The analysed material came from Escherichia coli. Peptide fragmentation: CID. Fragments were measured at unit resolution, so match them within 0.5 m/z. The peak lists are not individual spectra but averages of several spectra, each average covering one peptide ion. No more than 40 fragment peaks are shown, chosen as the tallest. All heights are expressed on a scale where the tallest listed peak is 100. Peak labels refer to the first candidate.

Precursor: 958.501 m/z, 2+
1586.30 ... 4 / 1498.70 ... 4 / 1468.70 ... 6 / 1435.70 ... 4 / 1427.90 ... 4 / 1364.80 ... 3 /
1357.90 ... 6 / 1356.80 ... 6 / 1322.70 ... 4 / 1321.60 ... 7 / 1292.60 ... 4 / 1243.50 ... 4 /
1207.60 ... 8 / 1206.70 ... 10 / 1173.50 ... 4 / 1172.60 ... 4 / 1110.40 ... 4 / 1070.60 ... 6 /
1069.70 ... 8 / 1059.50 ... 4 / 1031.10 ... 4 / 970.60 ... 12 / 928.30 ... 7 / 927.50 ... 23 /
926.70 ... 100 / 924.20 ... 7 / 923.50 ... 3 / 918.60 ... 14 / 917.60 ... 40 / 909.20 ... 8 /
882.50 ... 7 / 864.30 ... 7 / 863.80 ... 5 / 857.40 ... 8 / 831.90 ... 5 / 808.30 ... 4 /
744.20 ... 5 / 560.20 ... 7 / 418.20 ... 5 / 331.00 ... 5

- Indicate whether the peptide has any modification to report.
  Yes, this peptide carries oxidation on M4.

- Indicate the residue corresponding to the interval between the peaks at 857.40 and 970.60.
  Taking the difference yields 113.20, in agreement with leucine or isoleucine (L/I), residue mass 113.08.

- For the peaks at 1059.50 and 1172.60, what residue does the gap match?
  The gap is 113.10, which matches leucine or isoleucine (L/I), residue mass 113.08.

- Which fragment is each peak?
  331.00 -> y3+; 418.20 -> y4+; 560.20 -> y6+; 744.20 -> y8+; 857.40 -> y9+; 970.60 -> y10+; 1069.70 -> y11+; 1206.70 -> y12+; 1321.60 -> y13+; 1468.70 -> y14+; 808.30 -> y15++; 1059.50 -> b9+; 1172.60 -> b10+; 1243.50 -> b11+; 1356.80 -> b12+; 1498.70 -> b14+; 1070.60 -> y11+ isotope; 1173.50 -> b10+ isotope; 1207.60 -> y12+ isotope; 1322.70 -> y13+ isotope; 1357.90 -> b12+ isotope

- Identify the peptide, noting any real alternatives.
  ATQM(ox)FDHVILAIAASPSK (prob. 99%)